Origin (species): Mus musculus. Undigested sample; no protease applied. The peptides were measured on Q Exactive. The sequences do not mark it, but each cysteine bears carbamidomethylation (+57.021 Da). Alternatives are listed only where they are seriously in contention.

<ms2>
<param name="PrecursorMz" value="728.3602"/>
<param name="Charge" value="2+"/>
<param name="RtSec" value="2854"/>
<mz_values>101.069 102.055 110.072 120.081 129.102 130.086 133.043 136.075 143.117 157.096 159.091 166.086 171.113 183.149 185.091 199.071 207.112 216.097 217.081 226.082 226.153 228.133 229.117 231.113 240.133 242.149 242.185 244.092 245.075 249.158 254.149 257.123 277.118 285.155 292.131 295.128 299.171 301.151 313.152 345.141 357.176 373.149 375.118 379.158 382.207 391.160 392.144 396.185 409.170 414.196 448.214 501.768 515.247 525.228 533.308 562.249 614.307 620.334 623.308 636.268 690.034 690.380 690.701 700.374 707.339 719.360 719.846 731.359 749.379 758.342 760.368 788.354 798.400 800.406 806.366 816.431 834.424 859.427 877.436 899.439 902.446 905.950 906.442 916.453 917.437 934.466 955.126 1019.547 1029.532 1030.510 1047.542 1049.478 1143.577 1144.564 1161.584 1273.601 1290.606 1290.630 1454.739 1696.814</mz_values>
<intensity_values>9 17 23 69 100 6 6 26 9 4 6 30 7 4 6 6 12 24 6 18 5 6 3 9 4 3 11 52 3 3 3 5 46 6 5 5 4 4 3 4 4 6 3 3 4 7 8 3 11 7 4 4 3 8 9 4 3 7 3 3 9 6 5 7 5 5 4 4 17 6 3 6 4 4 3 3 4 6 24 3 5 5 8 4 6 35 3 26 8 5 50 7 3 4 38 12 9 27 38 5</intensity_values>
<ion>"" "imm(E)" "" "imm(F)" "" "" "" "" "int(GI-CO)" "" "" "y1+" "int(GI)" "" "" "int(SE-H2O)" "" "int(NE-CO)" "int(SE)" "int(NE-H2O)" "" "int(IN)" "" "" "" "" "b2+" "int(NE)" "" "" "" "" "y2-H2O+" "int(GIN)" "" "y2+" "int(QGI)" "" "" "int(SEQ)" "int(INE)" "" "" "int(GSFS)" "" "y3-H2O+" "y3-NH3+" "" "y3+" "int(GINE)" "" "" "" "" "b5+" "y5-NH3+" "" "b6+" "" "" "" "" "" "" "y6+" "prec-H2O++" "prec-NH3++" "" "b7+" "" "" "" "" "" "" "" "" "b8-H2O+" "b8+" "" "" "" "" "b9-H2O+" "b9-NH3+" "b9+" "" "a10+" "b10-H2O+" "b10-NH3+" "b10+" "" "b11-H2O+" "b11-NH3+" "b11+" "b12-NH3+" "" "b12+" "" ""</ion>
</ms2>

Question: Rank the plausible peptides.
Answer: {"LKGSFSEQGINEF": "secure"}

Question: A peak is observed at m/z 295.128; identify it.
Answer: m/z 295.128 is identified as y2+, representing the last 2 residues (EF), charge 1+.

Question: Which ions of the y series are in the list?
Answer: y1, y2, y3 and y6.

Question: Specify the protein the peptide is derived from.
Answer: Protein disulfide-isomerase A6 (Pdia6, Q922R8), residues 372 to 384.

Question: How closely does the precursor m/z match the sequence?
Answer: The computed m/z is 728.3594; the error is therefore +1.2 ppm.